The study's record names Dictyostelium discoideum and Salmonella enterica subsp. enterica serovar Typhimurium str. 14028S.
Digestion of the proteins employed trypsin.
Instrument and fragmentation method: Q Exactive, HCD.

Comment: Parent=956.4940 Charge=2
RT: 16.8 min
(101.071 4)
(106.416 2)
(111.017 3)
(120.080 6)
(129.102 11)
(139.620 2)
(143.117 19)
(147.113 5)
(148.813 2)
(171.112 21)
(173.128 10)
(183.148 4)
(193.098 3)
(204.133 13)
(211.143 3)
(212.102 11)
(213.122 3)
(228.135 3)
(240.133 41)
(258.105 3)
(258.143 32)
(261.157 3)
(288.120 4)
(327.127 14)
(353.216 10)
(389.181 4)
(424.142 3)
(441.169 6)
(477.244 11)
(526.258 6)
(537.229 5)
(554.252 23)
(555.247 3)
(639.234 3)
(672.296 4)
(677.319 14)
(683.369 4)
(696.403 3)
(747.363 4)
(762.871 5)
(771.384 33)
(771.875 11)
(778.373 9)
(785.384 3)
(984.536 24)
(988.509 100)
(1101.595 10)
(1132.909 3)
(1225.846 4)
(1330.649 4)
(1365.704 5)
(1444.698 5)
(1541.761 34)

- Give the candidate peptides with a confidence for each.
  AVSLPNDNLPLTAEC[+57.0215]IGK (99%)

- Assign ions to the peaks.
  y1-18 = 129.102; a2 = 143.117; y1 = 147.113; b2 = 171.112; int(LP-28) = 183.148; y2 = 204.133; int(LP) = 211.143; int(PN) = 212.102; int(NL) = 228.135; b3-18 = 240.133; b3 = 258.143; int(PND) = 327.127; b4-18 = 353.216; int(PNDN) = 441.169; y4 = 477.244; int(PNDNL) = 554.252; int(PLTAEC[+57.0215]) = 672.296; y6 = 677.319; y14-17(2+) = 762.871; y14(2+) = 771.384; y7 = 778.373; y9 = 988.509; y10 = 1101.595; y12 = 1330.649; y13 = 1444.698; y14 = 1541.761

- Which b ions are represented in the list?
  b2 and b3.

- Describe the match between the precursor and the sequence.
  The theoretical m/z is 956.4959, which gives an error of -1.9 ppm.

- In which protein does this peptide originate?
  J domain-containing protein (dnajc13, Q54LZ3, Dictyostelium discoideum), residues 2450 to 2467.